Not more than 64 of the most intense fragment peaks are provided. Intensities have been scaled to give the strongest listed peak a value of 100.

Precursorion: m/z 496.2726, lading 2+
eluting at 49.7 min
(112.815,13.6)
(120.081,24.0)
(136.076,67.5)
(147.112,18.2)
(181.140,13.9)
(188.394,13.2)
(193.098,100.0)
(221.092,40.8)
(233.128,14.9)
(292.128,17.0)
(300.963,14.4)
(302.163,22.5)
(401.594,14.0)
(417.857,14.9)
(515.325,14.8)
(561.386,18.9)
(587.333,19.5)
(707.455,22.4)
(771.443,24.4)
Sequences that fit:
1) GYALTAIM(ox)K(+8), 0.50
2) GYALTALM(ox)K(+8), 0.50
The sequence fits with Ile and with Leu.
Explained peaks for the first candidate: Y immonium 136.076, a_2 193.098, b_2 221.092, b_3 292.128, y_2 302.163, y_5 587.333, y_7-64 707.455, y_7 771.443

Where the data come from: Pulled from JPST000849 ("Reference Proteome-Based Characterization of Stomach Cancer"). The sample comes from Homo sapiens. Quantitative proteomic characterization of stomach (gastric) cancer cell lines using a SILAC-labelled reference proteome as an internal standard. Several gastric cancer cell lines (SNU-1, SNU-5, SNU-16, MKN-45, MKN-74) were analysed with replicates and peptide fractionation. Gastric cancer cell lysates mixed with a heavy SILAC-labelled reference proteome, digested, peptides fractionated, and fractions analysed by LC-MS/MS on a Q Exactive. Experimental condition: strain: MKN-45; material: cells; health: stomach cancer; fraction: fraction 7. The digest was prepared with trypsin. Fragmentation: HCD; instrument: Q Exactive.